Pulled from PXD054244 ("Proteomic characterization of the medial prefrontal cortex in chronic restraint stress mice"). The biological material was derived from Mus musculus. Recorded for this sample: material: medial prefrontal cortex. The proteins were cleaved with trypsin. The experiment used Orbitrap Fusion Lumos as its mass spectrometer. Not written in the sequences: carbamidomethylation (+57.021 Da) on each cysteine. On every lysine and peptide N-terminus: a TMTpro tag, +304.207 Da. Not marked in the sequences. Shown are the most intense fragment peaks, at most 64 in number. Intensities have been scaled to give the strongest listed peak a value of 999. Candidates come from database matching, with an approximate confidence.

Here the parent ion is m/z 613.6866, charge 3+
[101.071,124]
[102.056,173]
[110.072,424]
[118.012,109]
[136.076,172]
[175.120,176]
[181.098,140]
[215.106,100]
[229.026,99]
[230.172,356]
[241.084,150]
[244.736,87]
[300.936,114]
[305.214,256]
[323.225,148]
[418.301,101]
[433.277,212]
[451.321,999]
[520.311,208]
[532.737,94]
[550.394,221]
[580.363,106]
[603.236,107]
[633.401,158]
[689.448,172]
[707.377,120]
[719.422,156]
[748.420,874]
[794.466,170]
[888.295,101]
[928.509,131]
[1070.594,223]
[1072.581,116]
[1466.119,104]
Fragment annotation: 451.32 y1, 550.39 y2, 794.47 y4, 433.28 b1, 520.31 b2, 633.40 b3, 748.42 b4, 928.51 b6-H2O, 215.11 internal-VD, 101.07 imm Q, 102.06 imm E
Sequence: QSLDPTVDEVK
Estimated confidence: confident, 99%
Modifications: only the fixed ones
Calculated monoisotopic mass: 1838.0282 Da
Precursor error: +5.3 ppm
Matched intensity: 48%
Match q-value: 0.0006
Protein match: Regulatory-associated protein of mTOR (Rptor, Q8K4Q0)
Organism: Mus musculus
Precursor neutral mass: 1838.038 Da